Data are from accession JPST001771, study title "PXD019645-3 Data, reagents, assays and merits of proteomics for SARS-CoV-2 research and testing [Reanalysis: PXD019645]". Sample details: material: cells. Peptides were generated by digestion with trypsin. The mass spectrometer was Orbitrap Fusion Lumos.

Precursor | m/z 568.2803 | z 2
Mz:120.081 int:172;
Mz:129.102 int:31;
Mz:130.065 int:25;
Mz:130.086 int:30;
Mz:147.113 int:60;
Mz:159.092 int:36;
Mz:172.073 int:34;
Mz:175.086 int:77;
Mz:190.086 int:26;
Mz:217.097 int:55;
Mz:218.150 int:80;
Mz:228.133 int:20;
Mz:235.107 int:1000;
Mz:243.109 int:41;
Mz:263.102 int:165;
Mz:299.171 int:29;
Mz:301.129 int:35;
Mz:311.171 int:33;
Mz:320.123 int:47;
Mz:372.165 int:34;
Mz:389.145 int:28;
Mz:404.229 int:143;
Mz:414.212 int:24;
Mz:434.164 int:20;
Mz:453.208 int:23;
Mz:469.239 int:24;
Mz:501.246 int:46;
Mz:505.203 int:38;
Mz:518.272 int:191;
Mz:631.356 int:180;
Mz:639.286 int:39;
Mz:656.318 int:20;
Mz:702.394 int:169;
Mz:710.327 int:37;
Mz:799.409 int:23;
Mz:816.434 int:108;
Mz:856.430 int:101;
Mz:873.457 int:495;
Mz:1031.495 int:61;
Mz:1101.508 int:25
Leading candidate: DFGNALNWAK
Estimated confidence: 99%
Error: +0.2 ppm; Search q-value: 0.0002; Measured neutral mass: 1134.546 Da
Ion assignments:
147.11  y1
218.15  y2
404.23  y3
518.27  y4
631.36  y5
702.39  y6
816.43  y7
873.46  y8
263.10  b2
320.12  b3
434.16  b4
505.20  b5
129.10  y1-H2O
130.09  y1-NH3
501.25  y4-NH3
799.41  y7-NH3
856.43  y8-NH3
235.11  a2
172.07  internal-GN
228.13  internal-LN
243.11  internal-GNA
299.17  internal-NAL
301.13  internal-NW
372.17  internal-NWA
414.21  internal-LNW
120.08  imm(F)
159.09  imm(W)